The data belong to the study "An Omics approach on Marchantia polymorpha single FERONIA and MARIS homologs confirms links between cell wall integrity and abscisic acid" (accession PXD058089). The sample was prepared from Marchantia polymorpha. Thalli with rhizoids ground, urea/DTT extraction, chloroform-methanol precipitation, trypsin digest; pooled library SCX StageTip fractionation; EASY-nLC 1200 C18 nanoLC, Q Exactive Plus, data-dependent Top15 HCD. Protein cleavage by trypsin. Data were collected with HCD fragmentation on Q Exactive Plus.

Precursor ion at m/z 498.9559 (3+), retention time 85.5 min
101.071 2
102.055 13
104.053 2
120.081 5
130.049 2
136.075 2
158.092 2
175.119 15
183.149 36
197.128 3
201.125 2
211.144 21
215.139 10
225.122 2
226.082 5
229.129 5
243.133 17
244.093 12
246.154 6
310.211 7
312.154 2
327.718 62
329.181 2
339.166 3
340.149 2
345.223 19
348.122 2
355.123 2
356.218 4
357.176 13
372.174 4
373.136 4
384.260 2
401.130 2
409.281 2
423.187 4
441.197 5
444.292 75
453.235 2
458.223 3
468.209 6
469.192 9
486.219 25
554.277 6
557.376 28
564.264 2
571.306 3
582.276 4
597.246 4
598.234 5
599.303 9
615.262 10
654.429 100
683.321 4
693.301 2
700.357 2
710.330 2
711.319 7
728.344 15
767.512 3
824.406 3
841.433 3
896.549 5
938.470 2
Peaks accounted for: {"102.055": "E immonium", "158.092": "y(1)-NH3", "175.119": "y(1)", "183.149": "int IP-CO", "211.144": "int IP", "215.139": "a(2)", "225.122": "b(2)-H2O", "226.082": "int EN-H2O", "229.129": "y(2)-NH3", "243.133": "b(2)", "244.093": "int EN", "246.154": "y(2)", "310.211": "int PIV", "327.718": "y(6)²⁺", "329.181": "a(3)", "339.166": "b(3)-H2O", "340.149": "b(3)-NH3", "345.223": "y(3)", "355.123": "int ENE-H2O", "356.218": "int IEI", "357.176": "b(3)", "372.174": "int EIE", "373.136": "int ENE", "384.260": "y(7)²⁺", "409.281": "int PIVV", "444.292": "y(4)", "458.223": "a(4)", "468.209": "b(4)-H2O", "469.192": "b(4)-NH3", "486.219": "b(4)", "557.376": "y(5)", "571.306": "a(5)", "582.276": "b(5)-NH3", "599.303": "b(5)", "654.429": "y(6)", "710.330": "b(6)-H2O", "711.319": "b(6)-NH3", "728.344": "b(6)", "767.512": "y(7)", "824.406": "b(7)-NH3", "841.433": "b(7)", "896.549": "y(8)"}
Best hit: LENEIEIPIVVAR, probability 99%
Modified residues: none
Calculated mass: 1493.8453 Da
Protein: Light-independent protochlorophyllide reductase subunit N (chlN, P26156)
Protein positions: 123-135
Order not shown by the fragments: L1-E2